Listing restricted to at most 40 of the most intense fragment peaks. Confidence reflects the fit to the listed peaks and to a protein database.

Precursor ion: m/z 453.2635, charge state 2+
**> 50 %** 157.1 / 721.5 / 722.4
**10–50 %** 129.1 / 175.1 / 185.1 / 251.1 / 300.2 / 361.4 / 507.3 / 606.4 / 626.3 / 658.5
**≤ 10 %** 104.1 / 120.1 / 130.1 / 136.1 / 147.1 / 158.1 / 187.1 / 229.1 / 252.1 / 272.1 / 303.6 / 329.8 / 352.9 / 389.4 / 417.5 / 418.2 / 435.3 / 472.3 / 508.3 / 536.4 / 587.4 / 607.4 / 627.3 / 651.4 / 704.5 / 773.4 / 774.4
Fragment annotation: y1 +R 175.1 | y4 +GFK 507.3 | y5 +V 606.4 | y5++ 303.6 | y6 +D 721.5 | y6++ 361.4 | b2 +AI 185.1 | b3 +D 300.2 | y6-NH3 704.5 | a2 157.1 | a3 272.1 | immonium F 120.1 | y4 iso1 508.3 | y5 iso1 607.4
Top candidate: AIDVGFKR
Assignment confidence: near certain, 99%
Mods: none
Formula: C41H68N12O11
Calculated mass: 904.5131 Da
Error: -0.7 ppm
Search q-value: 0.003
From protein: Protein translocase subunit SecD (secD, B8I6M6)
Residues: 355-362
Organism: Ruminiclostridium cellulolyticum
Measured neutral mass: 904.512 Da
Cleavage: one end was not made by the enzyme
Residues whose order the peaks leave open: A1-I2, G5-K7

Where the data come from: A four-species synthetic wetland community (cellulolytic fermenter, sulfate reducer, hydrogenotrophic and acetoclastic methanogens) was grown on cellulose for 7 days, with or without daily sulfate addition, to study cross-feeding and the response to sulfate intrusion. Recorded for this sample: organism: Ruminiclostridium cellulolyticum + Desulfovibrio vulgaris + Methanospirillum hungatei + Methanosaeta concilii; strain: H10 + Hildenborough + JF-1 + GP6; material: cells (quad-culture cell pellet); medium: modified VM medium with 10 g/L cellulose. The enzyme used for digestion was trypsin. The instrument was LTQ Orbitrap Elite, and the fragmentation method was HCD. Fragment m/z values are accurate only to about 0.5.